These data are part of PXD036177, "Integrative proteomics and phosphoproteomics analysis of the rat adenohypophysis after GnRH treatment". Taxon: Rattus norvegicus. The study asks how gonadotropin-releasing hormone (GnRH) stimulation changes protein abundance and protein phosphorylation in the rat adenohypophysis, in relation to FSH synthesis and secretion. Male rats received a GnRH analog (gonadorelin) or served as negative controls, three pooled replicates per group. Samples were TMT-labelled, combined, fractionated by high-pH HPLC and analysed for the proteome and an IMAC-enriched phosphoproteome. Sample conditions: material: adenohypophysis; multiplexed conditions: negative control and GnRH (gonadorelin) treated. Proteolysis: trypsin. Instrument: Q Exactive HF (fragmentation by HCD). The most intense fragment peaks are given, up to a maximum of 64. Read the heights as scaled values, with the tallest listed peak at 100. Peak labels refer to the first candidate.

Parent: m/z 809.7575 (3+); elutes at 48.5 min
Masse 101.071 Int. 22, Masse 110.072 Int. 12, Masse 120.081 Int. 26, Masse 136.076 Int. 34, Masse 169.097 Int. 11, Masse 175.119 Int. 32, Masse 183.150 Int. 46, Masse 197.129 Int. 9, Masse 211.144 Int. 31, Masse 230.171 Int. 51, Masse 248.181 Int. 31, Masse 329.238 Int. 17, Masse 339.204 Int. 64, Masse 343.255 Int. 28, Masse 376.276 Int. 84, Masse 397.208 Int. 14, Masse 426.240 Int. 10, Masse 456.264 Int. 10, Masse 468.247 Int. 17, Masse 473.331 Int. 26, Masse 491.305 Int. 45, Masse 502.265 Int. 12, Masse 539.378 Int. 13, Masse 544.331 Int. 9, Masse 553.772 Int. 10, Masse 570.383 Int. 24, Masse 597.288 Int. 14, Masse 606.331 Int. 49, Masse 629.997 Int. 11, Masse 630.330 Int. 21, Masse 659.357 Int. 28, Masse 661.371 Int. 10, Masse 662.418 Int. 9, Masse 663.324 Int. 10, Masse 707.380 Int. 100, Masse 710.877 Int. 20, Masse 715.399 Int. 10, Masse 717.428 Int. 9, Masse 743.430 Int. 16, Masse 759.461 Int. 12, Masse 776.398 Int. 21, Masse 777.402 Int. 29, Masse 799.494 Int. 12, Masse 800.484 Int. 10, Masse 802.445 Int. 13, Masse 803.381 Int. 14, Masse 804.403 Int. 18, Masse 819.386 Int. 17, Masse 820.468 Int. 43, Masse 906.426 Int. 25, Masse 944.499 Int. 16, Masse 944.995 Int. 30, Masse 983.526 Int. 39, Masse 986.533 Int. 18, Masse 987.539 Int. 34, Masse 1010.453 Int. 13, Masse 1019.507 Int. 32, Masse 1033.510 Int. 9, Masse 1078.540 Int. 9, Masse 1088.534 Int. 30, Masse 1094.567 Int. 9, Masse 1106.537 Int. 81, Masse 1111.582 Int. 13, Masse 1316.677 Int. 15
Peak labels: 376.276 = y1, 491.305 = y2, 606.331 = y3, 707.380 = y4, 820.468 = y5, 983.526 = y6, 1111.582 = y7, 661.371 = y9²⁺, 329.238 = b1, 544.331 = b3, 659.357 = b4, 819.386 = b5, 906.426 = b6, 1019.507 = b7, 1106.537 = b8, 1316.677 = b10, 802.445 = y5-H2O, 1094.567 = y7-NH3, 1088.534 = b8-H2O, 1078.540 = a8, 183.150 = PI-CO internal, 211.144 = PI internal, 339.204 = PIQ internal, 502.265 = PIQY internal, 101.071 = imm. Q, 136.076 = imm. Y, 230.171 = cleaved tag
Best candidate: [TMT6plex]-VQSN[Deamidated]C[Carbamidomethyl]SLSPIQYLTDDK[TMT6plex], 98%
Formula: C99[13C]8H173N23[15N]2O36S | Calculated mass: 2426.2405 Da | Precursor error: +4.2 ppm | Share of listed intensity explained: 60% | Bond coverage: 14 of 16 | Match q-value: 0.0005 | Order not shown by the fragments: Q2-S3, P9-I10